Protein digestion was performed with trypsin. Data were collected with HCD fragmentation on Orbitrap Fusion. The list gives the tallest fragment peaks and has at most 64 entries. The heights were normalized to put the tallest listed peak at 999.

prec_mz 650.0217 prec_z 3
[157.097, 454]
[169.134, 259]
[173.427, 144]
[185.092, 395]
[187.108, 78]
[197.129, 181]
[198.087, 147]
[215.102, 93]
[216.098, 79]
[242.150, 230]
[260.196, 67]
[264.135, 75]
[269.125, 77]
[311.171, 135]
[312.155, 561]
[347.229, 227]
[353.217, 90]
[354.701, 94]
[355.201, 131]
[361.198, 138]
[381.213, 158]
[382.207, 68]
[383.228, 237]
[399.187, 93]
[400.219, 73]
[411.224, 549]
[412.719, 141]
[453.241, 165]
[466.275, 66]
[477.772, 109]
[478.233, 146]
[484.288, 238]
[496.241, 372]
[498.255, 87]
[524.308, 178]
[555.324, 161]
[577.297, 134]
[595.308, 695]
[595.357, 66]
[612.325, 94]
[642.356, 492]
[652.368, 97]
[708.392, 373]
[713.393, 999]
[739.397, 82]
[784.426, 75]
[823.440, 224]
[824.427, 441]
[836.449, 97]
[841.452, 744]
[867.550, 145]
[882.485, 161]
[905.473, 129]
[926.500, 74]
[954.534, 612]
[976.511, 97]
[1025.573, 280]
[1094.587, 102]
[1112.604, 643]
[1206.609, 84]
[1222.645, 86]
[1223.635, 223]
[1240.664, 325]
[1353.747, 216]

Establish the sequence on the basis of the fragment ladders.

A neutral mass of 1947.043 Da follows from the precursor at m/z 650.0217 with charge 3+.

From a start of water plus a proton (19.018), the y ions read from the C-terminal end:
y2 260.196: +241.178 = tentatively K + L/I, order unknown
y3 347.229: +87.033 = S
y4 484.288: +137.059 = H
y5 555.324: +71.036 = A
y6 642.356: +87.032 = S
y7 713.393: +71.037 = A
y8 841.452: +128.059 = Q
y9 954.534: +113.082 = L/I
y10 1025.573: +71.039 = A
y11 1112.604: +87.031 = S
y12 1240.664: +128.060 = Q
y13 1353.747: +113.083 = L/I
Interval from the last y ion to the full peptide (MH+): 594.30 = a stretch of undetermined residues

b series, N-terminal residue first, counted from a proton (1.007):
b2 185.092: +184.085 = tentatively P + S, order unknown
b4 381.213: +196.121 = tentatively P + V, order unknown
b5 496.241: +115.028 = D
b6 595.308: +99.067 = V
b7 708.392: +113.084 = L/I
b8 836.449: +128.057 = Q

That gives [184.085 Da][196.121 Da]DVLQSALQASAHS[241.178 Da]; these steps do not settle the rest. Mass does not tell L from I, so L stands for either.

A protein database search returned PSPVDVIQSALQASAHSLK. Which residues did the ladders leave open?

184.085 Da is PS, whose residues add up to 184.085.
196.121 Da is PV, whose residues add up to 196.121.
241.178 Da is LK, whose residues add up to 241.179.
Its calculated mass is 1947.043 Da, and the precursor gives 1947.043.

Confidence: 0.99
Ions assigned:
ion	m/z
y2	260.196
y3	347.229
y4	484.288
y5	555.324
y6	642.356
y7	713.393
y8	841.452
y9	954.534
y9(2+)	477.772
y10	1025.573
y11	1112.604
y12	1240.664
y13	1353.747
y15(2+)	784.426
y17(2+)	882.485
b2	185.092
b4	381.213
b5	496.241
b6	595.308
b7	708.392
b8	836.449
y4-H2O	466.275
y8-H2O	823.440
y8-NH3	824.427
y8-NH3(2+)	412.719
y11-H2O	1094.587
y12-H2O	1222.645
y12-NH3	1223.635
y12-NH3(2+)	612.325
b3-H2O	264.135
b5-H2O	478.233
b6-H2O	577.297
b9-H2O	905.473
b10-H2O	976.511
a2	157.097
a4	353.217
int. PV-CO	169.134
int. VD-CO	187.108
int. PV	197.129
int. QS-H2O	198.087
int. VD	215.102
int. QS	216.098
int. IQ	242.150
int. PVD	312.155
int. SPVD	399.187
int. IQSA	400.219
int. PVDV	411.224
int. PVDVI	524.308
int. PVDVIQ	652.368